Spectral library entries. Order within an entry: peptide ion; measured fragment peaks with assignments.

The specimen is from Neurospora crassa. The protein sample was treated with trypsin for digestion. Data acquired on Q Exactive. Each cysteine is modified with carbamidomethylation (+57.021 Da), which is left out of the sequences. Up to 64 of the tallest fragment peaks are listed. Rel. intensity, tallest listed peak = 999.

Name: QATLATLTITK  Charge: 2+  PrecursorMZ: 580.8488
<peaks>
101.071/205 [a_1]
104.053/130
120.081/999
129.102/587 [y_1-H2O]
130.086/173 [y_1-NH3]
136.076/162
147.113/460 [y_1]
154.098/308
155.081/384
159.113/138
160.079/332
169.133/148
172.108/434 [a_2]
173.128/461
175.119/139
182.092/291 [b_2-H2O]
183.076/165 [b_2-NH3]
183.113/225
187.144/386
197.129/141
200.103/224 [b_2]
201.123/450
205.100/154
215.084/280
215.139/333
219.149/138
233.095/153
244.166/780
248.160/641 [y_2]
268.166/164
276.134/234
282.181/289
283.140/313 [b_3-H2O]
284.124/190 [b_3-NH3]
298.176/190
315.202/309
351.201/328
361.244/166 [y_3]
369.214/462
373.209/156
397.208/189 [b_4-NH3]
430.229/198
462.293/281 [y_4]
464.285/151
482.297/145
568.306/154 [b_6-H2O]
575.373/171 [y_5]
586.318/499 [b_6]
641.337/89
676.426/370 [y_6]
697.356/333
714.376/213
728.370/136
747.459/563 [y_7]
764.423/233
829.422/353
830.415/167
860.540/190 [y_8]
861.445/413
862.437/154
928.474/148
960.508/148
961.575/165 [y_9]
1047.550/253
</peaks>
Estimated confidence: very strong, 99%

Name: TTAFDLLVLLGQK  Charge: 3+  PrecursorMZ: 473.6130
<peaks>
101.071/129 [Q immonium]
104.053/69
112.076/56
120.081/624 [F immonium]
129.102/554 [y_1-H2O]
130.086/407 [y_1-NH3]
147.113/439 [y_1]
157.098/76
169.061/134
173.093/63 [internal TA]
175.107/76 [a_2]
175.120/69
184.073/490
185.092/205 [b_2-H2O]
185.165/421 [internal LV-CO]
186.088/217 [internal GQ]
191.118/140 [internal AF-CO]
197.128/59
199.180/267 [internal LL-CO]
201.124/138 [internal DL-CO]
203.103/64 [b_2]
213.161/237 [internal LV]
219.113/70 [internal AF]
227.175/296 [internal LL]
229.118/172 [internal DL]
240.135/145
256.130/244 [b_3-H2O]
257.161/124 [y_2-H2O]
258.145/216 [y_2-NH3]
263.102/132 [internal FD]
275.172/132 [y_2]
297.155/128
299.171/166 [internal LGQ]
300.155/76
304.114/198
315.166/137 [y_3-NH3]
319.196/137
332.192/999 [y_3]
334.140/293 [internal AFD]
342.204/121 [internal DLL]
372.220/191
373.224/653
376.186/51 [internal FDL]
412.254/51 [internal LLGQ]
417.193/62
426.313/64
428.253/72 [y_4-NH3]
435.185/61 [internal TAFD]
445.277/761 [y_4]
447.223/129 [internal AFDL]
484.237/71
500.211/71
518.224/127 [b_5-H2O]
530.266/146
536.235/172 [b_5]
547.308/143
558.360/807 [y_5]
613.298/161
631.309/163 [b_6-H2O]
646.376/74
649.315/74 [b_6]
657.426/534 [y_6]
726.390/51
744.391/60 [b_7-H2O]
</peaks>
Estimated confidence: very strong, 99%

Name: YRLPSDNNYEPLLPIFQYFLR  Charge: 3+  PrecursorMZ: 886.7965
<peaks>
101.071/39 [Q immonium]
102.055/62 [E immonium]
115.087/43
120.081/114 [F immonium]
129.102/54
136.076/408 [Y immonium]
173.128/67
175.119/106 [y_1]
183.149/486 [internal LP-CO]
184.073/180
185.129/33
199.181/30 [internal LL-CO]
201.123/35
211.144/447 [internal LP]
227.103/41 [internal EP]
227.175/29 [internal LL]
244.092/44
293.113/31 [internal YE]
303.145/86 [b_2-NH3]
320.171/68 [b_2]
324.229/75 [internal PLL]
357.177/31
358.211/34 [internal PIF]
433.255/57 [b_3]
435.269/36 [y_3]
444.208/33
472.216/40 [b_8-NH3 2+]
480.733/50 [b_8 2+]
486.274/49 [internal PIFQ]
531.235/36
539.751/62
542.304/67 [y_8 2+]
548.264/40
553.748/36 [b_9-NH3 2+]
562.263/51 [b_9 2+]
598.338/78 [y_4]
618.271/37 [b_10-NH3 2+]
675.303/29 [b_11 2+]
726.393/81 [y_5]
732.366/118 [b_6]
797.391/35
846.412/59 [b_7]
847.404/47
873.461/293 [y_6]
888.451/51
932.447/40
943.427/38 [b_8-NH3]
960.452/198 [b_8]
986.552/95 [y_7]
1056.615/29
1066.560/41
1083.597/999 [y_8]
1095.527/56 [a_9]
1096.507/30
1123.515/53 [b_9]
1147.575/32
1196.681/93 [y_9]
1224.566/84 [a_10]
1252.557/251 [b_10]
1254.546/31
1406.819/170 [y_11]
1408.801/42
1434.675/38
1462.674/28
</peaks>
Estimated confidence: very strong, 99%

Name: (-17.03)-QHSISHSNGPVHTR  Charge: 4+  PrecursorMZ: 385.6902
<peaks>
102.055/42
110.072/999 [H immonium]
112.087/37 [R-NH3 immonium]
115.087/43
127.086/51 [internal GP-CO]
129.102/226
141.102/53
147.113/33
155.081/43 [internal GP]
158.092/40 [y_1-NH3]
166.061/48
169.097/55
169.133/33
173.128/154
175.119/215 [y_1]
176.082/106
179.093/41
186.124/63
197.105/52 [internal HS-CO]
198.111/73 [y_3-H2O 2+]
202.082/33 [internal SN]
204.077/37
207.116/148 [y_3 2+]
221.103/323 [a_2]
225.098/112 [internal HS]
248.113/33
249.098/296 [b_2]
257.160/35
259.139/32 [y_2-NH3]
276.166/279 [y_2]
286.162/31
305.177/41 [y_5 2+]
318.119/33 [b_3-H2O]
323.159/69
332.686/32
333.688/49 [y_6 2+]
336.130/142 [b_3]
358.512/33
366.835/128
395.215/74 [y_3-H2O]
403.211/51
413.225/400 [y_3]
421.218/39
425.216/38 [y_8-H2O 2+]
425.710/38 [y_8-NH3 2+]
428.688/47 [b_8-H2O 2+]
431.203/42 [b_4-H2O]
437.693/64 [b_8 2+]
448.689/35
457.198/97 [b_9-H2O 2+]
460.286/33
466.205/192 [b_9 2+]
483.196/54
512.296/104 [y_4]
518.236/52 [b_5-H2O]
571.318/31
589.332/81
609.346/63 [y_5]
644.208/33
666.371/66 [y_6]
683.309/56
780.405/34 [y_7]
867.439/66 [y_8]
931.395/36 [b_9]
</peaks>
Estimated confidence: very strong, 99%

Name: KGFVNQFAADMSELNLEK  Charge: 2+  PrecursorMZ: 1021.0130
<peaks>
102.055/74 [E immonium]
104.053/113 [M immonium]
110.072/205
120.081/760 [F immonium]
129.102/380 [y_1-H2O]
130.086/151 [y_1-NH3]
136.076/121
147.113/231 [y_1]
159.076/79
175.119/118
183.149/106
197.128/71
200.139/95
207.113/86
219.112/89
228.134/200
233.165/561
235.107/77
237.134/75
240.134/131
243.108/112
258.145/217 [y_2-H2O]
261.159/660
276.155/145 [y_2]
288.135/196
306.145/119
316.163/77 [b_3-NH3]
332.196/178
333.190/177 [b_3]
357.176/90 [internal ELN]
389.241/151 [y_3]
401.217/88
404.265/160 [a_4]
432.259/227 [b_4]
446.272/641
449.739/81
486.254/98 [y_4-NH3]
503.281/211 [y_4]
529.276/117 [b_5-NH3]
561.301/165
616.368/155 [y_5]
639.799/71 [b_12-H2O 2+]
657.332/75 [b_6-NH3]
662.347/558
761.416/383
821.420/82 [b_7]
832.432/89 [y_7]
881.439/93
892.469/100 [b_8]
898.473/999
963.499/168 [b_9]
964.475/80
997.541/402
1078.522/262 [b_10]
1144.611/241
1149.546/104 [y_10]
1220.582/117 [y_11]
1245.657/245
1360.689/126
1361.669/93
1367.628/94 [y_12]
1425.627/74 [b_13]
1474.716/147
1475.699/94
</peaks>
Estimated confidence: strong, 90%